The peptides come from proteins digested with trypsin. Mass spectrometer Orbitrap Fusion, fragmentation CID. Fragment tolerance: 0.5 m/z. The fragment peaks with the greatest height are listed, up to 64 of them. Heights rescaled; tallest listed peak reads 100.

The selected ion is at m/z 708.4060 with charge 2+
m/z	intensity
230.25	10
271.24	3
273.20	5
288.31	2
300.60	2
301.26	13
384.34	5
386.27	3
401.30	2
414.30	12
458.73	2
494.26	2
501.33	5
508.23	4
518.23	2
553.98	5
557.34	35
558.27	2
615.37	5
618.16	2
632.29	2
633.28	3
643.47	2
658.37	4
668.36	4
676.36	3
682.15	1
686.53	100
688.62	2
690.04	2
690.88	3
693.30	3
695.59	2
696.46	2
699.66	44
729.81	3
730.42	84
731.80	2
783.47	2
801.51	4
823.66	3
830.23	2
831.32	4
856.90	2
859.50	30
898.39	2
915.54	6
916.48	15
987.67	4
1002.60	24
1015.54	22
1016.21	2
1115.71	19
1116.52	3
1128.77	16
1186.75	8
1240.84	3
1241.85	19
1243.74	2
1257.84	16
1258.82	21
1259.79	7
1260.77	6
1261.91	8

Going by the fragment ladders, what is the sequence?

Precursor m/z 708.4060 at 2+ works out to 1414.797 Da neutral mass.

Take water plus a proton (19.018) as the start and read the y series from the C-terminus:
y2 288.31: +269.29 = maybe L/I + R; order not shown
y3 401.30: +112.99 = L/I
y? 557.34: +156.04 = maybe R, or G + V; order not shown
y? 686.53: +129.19 = E
y? 801.51: +114.98 = D
y? 915.54: +114.03 = N
y? 1002.60: +87.06 = S
y? 1115.71: +113.11 = L/I
Subtracting the last y ion from MH+: 300.09 = A with the terminal +229.16

For the b series, read from the N-terminus and start from a proton (1.007):
b1 301.26: +300.25 = A with the terminal +229.16
b2 414.30: +113.04 = L/I
b3 501.33: +87.03 = S
b4 615.37: +114.04 = N
b5 730.42: +115.05 = D
b6 859.50: +129.08 = E
b7 916.48: +56.98 = G
b8 1015.54: +99.06 = V
b9 1128.77: +113.23 = L/I
b10 1241.85: +113.08 = L/I
MH+ minus water minus the last b ion: 155.94 = R

Peptide match (+229.16)-ALSNDEGVLIR; calc. mass 1414.798 Da. The masses do not tell L from I, so that choice is not read from the ladders.

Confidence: confident
Annotation:
686.53 y6
730.42 b5
699.66 precursor-18^2
557.34 y5
859.50 b6
1002.60 y9
1015.54 b8
1241.85 b10
1115.71 y10
1128.77 b9
916.48 b7
301.26 b1
414.30 b2
915.54 y8
501.33 b3
615.37 b4
273.20 a1
384.34 y3-17
987.67 a8
801.51 y7
668.36 y6-18
271.24 y2-17
386.27 a2
1116.52 y10 13C
401.30 y3
558.27 y5 13C
783.47 y7-18
288.31 y2